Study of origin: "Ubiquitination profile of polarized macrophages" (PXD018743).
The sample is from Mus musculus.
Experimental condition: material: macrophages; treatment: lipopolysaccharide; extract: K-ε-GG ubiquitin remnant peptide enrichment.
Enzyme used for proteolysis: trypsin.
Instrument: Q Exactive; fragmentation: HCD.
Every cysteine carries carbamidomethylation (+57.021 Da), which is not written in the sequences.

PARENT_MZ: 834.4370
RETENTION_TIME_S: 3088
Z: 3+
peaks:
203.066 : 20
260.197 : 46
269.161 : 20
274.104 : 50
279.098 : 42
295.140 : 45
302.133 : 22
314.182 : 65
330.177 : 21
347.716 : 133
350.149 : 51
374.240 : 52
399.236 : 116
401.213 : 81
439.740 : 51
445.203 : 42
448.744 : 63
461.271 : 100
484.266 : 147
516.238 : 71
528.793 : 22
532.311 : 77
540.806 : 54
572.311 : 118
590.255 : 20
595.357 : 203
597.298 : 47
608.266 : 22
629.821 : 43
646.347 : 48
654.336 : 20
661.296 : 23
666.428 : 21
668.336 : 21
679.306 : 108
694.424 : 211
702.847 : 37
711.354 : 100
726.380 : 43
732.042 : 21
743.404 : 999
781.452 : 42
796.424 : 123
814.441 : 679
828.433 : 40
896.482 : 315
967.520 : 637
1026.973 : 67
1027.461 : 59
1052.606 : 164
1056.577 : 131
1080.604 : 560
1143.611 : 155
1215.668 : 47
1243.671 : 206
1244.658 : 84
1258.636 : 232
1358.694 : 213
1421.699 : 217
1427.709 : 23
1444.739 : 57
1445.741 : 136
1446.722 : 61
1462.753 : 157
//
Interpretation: RLEPVVSDAIYDSK[GG]APNASNLK, confident
Modified residues: a diglycine remnant of ubiquitin on K14
Formula: C108H177N31O37
Precursor error: -1.2 ppm
Share of listed intensity explained: 88%
Protein: Nuclear factor NF-kappa-B p105 subunit (Nfkb1, P25799)
Residues: 228-249
Species: Mus musculus
Precursor neutral mass: 2500.289 Da
Fragment matches: y7 at 743.404 | y8 at 814.441 | b9 at 967.520 | b10 at 1080.604 | b8 at 896.482 | y11 at 1258.636 | y12 at 1421.699 | b12 at 1358.694 | b6 at 694.424 | b11 at 1243.671 | b5 at 595.357 | a10 at 1052.606 | y10 at 1143.611 | b9++ at 484.266 | b6++ at 347.716 | y9 at 1056.577 | y8-H2O at 796.424 | y10++ at 572.311 | b3 at 399.236 | y12++ at 711.354 | y4 at 461.271 | internal-SK[GG]A at 401.213 | y5 at 532.311 | internal-DSK[GG]A at 516.238 | internal-K[GG]A at 314.182 | b8++ at 448.744 | b10++ at 540.806 | y3 at 374.240 | b8-H2O++ at 439.740 | internal-SDA at 274.104 | y6 at 646.347 | internal-PNASNL at 597.298 | a11 at 1215.668 | y2 at 260.197 | y11++ at 629.821 | y7-NH3 at 726.380 | internal-DSK[GG] at 445.203 | internal-YD at 279.098 | b7 at 781.452 | precursor-H2O+++ at 828.433 | y12-NH3++ at 702.847 | b13-H2O at 1427.709 | internal-YDSK[GG] at 608.266 | internal-VSD at 302.133 | y9++ at 528.793 | a6 at 666.428 | internal-SK[GG] at 330.177 | internal-SD at 203.066